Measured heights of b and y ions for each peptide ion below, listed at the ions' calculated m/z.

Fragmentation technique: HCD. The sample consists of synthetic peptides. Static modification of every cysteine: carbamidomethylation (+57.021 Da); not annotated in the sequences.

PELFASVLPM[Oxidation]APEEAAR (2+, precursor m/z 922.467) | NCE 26
175.119 4 y1
227.103 21 b2
246.156 1 y2
317.193 2 y3
340.187 30 b3
446.236 2 y4
487.255 11 b4
550.774 1 y10²⁺
558.292 16 b5
645.324 12 b6
672.331 8 y6
743.368 5 y7
744.393 12 b7
809.419 2 y15²⁺
857.477 18 b8
987.456 100 y9
1100.541 37 y10
1101.565 14 b10
1199.609 10 y11
1286.641 20 y12
1357.678 13 y13
1504.746 6 y14
1617.830 3 y15

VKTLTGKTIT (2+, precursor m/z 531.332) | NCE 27
120.066 15 y1
228.171 63 b2
233.150 8 y2
329.218 14 b3
334.197 1 y3
364.737 1 b7²⁺
415.261 6 b8²⁺
442.302 8 b4
462.292 3 y4
471.803 49 b9²⁺
481.798 41 y9²⁺
519.314 20 y5
543.350 8 b5
600.372 2 b6
620.361 31 y6
728.466 11 b7
733.445 25 y7
829.514 9 b8
834.493 100 y8
942.598 8 b9
962.588 2 y9

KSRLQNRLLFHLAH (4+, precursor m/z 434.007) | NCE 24
156.077 100 y1
227.114 17 y2
239.132 17 y4²⁺
312.666 3 y5²⁺
340.198 26 y3
369.208 2 y6²⁺
370.568 3 b9³⁺
419.591 9 b10³⁺
425.750 63 y7²⁺
465.277 51 b11³⁺
477.257 11 y4
502.972 34 b12³⁺
506.632 2 y12³⁺
526.651 62 b13³⁺
535.643 89 y13³⁺
555.349 10 b9²⁺
628.883 34 b10²⁺
697.412 47 b11²⁺

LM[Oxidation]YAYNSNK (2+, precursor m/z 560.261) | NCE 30
147.113 5 y1
261.127 37 b2
261.156 5 y2
313.151 2 y5²⁺
348.188 10 y3
424.190 8 b3
430.201 1 y7²⁺
462.231 11 y4
495.227 4 b4
503.719 8 y8²⁺
625.294 23 y5
658.291 1 b5
696.331 29 y6
772.333 1 b6
859.394 100 y7
1006.430 10 y8

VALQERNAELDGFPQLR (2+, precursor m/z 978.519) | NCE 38
171.113 13 b2
175.119 31 y1
284.197 5 b3
288.203 6 y2
412.255 2 b4
506.265 1 b9²⁺
513.314 20 y4
660.383 2 y5
697.399 6 b6
708.373 10 y12²⁺
717.404 100 y6
811.442 4 b7
832.431 8 y7
945.515 13 y8
1011.522 14 b9
1074.558 7 y9
1124.606 2 b10
1145.595 10 y10
1239.633 55 b11
1259.638 10 y11
1296.654 10 b12
1415.739 18 y12
1443.723 13 b13

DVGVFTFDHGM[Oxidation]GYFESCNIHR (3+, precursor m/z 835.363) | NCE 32
175.119 37 y1
215.103 57 b2
272.124 100 b3
312.178 16 y2
371.193 19 b4
539.305 10 y4
699.336 10 y5
786.368 37 y6
812.343 17 y13²⁺
869.857 7 y14²⁺
915.410 20 y7
943.391 10 y15²⁺
993.915 21 y16²⁺
1062.479 19 y8
1067.449 45 y17²⁺
1145.494 27 y19²⁺
1282.563 16 y10
1486.620 10 y12

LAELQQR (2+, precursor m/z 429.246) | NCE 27
175.119 10 y1
185.128 50 b2
303.178 12 y2
314.171 15 b3
337.185 2 y5²⁺
372.704 6 y6²⁺
427.255 3 b4
431.236 26 y3
544.320 41 y4
673.363 100 y5
744.400 62 y6

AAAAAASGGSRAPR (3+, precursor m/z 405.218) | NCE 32
143.081 39 b2
175.119 6 y1
214.119 21 b3
272.172 2 y2
285.156 5 b4
343.209 2 y3
350.696 2 y7²⁺
394.212 11 y8²⁺
429.731 31 y9²⁺
465.249 81 y10²⁺
500.768 61 y11²⁺
536.286 100 y12²⁺
571.805 10 y13²⁺
787.417 1 y8

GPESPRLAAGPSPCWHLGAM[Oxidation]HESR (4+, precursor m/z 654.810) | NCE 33
155.081 85 b2
175.119 10 y1
262.151 33 y2
264.630 3 y4²⁺
284.124 25 b3
312.659 2 b6²⁺
369.201 4 b7²⁺
371.156 13 b4
391.194 7 y3
402.177 4 y7²⁺
404.719 8 b8²⁺
440.238 11 b9²⁺
458.719 9 y8²⁺
468.209 2 b5
468.749 10 b10²⁺
499.556 40 y12³⁺
517.275 5 b11²⁺
527.248 21 y9²⁺
528.253 18 y4
528.566 3 y13³⁺
560.791 8 b12²⁺
560.917 17 y14³⁺
567.604 2 b16³⁺
579.924 5 y15³⁺
620.288 24 y10²⁺
624.310 6 b6
675.288 5 y5
700.303 15 y11²⁺
737.394 5 b7
746.325 6 y6
748.830 100 y12²⁺
778.372 78 y21³⁺
792.346 33 y13²⁺
803.346 59 y7
808.431 18 b8
821.387 81 y22³⁺
840.872 20 y14²⁺
869.383 18 y15²⁺
879.468 34 b9
904.901 10 y16²⁺
916.431 30 y8
936.490 51 b10
1053.489 16 y9
1120.575 6 b12
1239.569 5 y10

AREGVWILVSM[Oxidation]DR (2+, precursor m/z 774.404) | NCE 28
175.119 100 y1
228.146 12 b2
290.146 5 y2
357.188 14 b3
513.278 9 b5
524.213 14 y4
623.282 8 y5
699.357 6 b6
736.366 23 y6
738.885 6 y12²⁺
812.441 19 b7
849.450 16 y7
925.525 11 b8
1024.594 30 b9
1035.529 23 y8
1191.619 13 y10
1320.662 17 y11
1373.688 51 b12